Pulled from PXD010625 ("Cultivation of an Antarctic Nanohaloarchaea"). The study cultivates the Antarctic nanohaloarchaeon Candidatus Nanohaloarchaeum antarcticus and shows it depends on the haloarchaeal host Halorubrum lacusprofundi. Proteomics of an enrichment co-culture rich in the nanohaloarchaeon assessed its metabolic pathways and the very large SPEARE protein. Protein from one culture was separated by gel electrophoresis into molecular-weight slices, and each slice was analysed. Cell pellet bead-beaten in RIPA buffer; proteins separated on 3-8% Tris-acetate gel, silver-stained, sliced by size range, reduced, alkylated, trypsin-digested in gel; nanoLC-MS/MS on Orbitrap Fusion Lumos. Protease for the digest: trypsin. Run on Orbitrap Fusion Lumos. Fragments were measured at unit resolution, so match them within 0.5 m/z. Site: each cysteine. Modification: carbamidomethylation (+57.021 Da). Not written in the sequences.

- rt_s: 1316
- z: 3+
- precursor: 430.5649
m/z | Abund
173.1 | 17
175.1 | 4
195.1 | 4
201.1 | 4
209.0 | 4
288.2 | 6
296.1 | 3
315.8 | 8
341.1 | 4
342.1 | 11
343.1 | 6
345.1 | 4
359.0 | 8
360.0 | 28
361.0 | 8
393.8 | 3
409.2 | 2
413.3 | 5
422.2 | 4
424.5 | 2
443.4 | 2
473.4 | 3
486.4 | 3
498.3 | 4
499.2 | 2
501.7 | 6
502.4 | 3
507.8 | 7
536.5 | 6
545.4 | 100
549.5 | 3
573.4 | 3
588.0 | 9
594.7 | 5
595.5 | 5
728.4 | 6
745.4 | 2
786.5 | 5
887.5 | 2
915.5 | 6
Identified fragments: y1 = 175.1; y5++ = 315.8; y6 = 745.4; y9++ = 501.7; y11++ = 594.7; b2 = 201.1; b3 = 288.2; y10++ or b6 = 545.4
Ranked matches:
1. TVSGTVDREAVR (confidence 99%)
Modifications: none
Precursor error: -0.5 ppm
Matched intensity: 43%
Bond coverage: 6 of 11
Observed mass: 1288.673 Da
Stretches of unproven order: G4-V6, R8-V11